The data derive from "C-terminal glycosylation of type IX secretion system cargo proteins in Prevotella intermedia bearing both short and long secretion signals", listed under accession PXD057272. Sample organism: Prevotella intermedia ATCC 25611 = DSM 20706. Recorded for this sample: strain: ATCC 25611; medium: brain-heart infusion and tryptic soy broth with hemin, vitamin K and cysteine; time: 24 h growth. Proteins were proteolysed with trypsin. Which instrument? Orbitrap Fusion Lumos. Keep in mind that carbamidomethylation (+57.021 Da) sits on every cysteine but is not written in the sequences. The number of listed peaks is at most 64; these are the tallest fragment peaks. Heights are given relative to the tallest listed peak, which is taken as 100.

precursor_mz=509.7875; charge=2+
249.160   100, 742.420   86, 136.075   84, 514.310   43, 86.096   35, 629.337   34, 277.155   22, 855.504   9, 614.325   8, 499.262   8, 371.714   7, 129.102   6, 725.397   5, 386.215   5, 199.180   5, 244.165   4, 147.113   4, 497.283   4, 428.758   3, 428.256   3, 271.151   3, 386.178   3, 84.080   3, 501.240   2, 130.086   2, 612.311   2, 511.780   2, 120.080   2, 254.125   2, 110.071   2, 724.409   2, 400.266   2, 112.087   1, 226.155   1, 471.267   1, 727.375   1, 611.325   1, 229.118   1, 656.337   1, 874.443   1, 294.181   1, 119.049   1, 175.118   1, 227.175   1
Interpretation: YIIDNRPK (confidence 0.99)
Molecular formula: C46H75N13O13 | Monoisotopic mass: 1017.5607 Da | Error: -0.3 ppm | Share of listed intensity explained: 94% | Bond coverage: 7 of 7
Peak labels:
249.160   100 [a2], 742.420   86 [y6], 136.075   84 [imm(Y)], 514.310   43 [y4], 86.096   35 [imm(L/I)], 629.337   34 [y5], 277.155   22 [b2], 855.504   9 [y7], 614.325   8 [?], 499.262   8 [internal IDNR], 371.714   7 [y6++], 129.102   6 [y1-H2O], 725.397   5 [y6-NH3], 386.215   5 [?], 199.180   5 [internal II-CO], 244.165   4 [y2], 147.113   4 [y1], 497.283   4 [y4-NH3], 428.758   3 [y7++ iso1], 428.256   3 [y7++], 271.151   3 [internal NR], 386.178   3 [internal DNR], 84.080   3 [imm(K-NH3)], 501.240   2 [?], 130.086   2 [y1-NH3], 612.311   2 [y5-NH3], 511.780   2 [?], 120.080   2 [?], 254.125   2 [?], 110.071   2 [?], 724.409   2 [y6-H2O], 400.266   2 [y3], 112.087   1 [imm(R-NH3)], 226.155   1 [y2-H2O], 471.267   1 [?], 727.375   1 [?], 611.325   1 [y5-H2O], 229.118   1 [internal ID], 656.337   1 [?], 874.443   1 [?], 294.181   1 [?], 119.049   1 [?], 175.118   1 [?], 227.175   1 [internal II]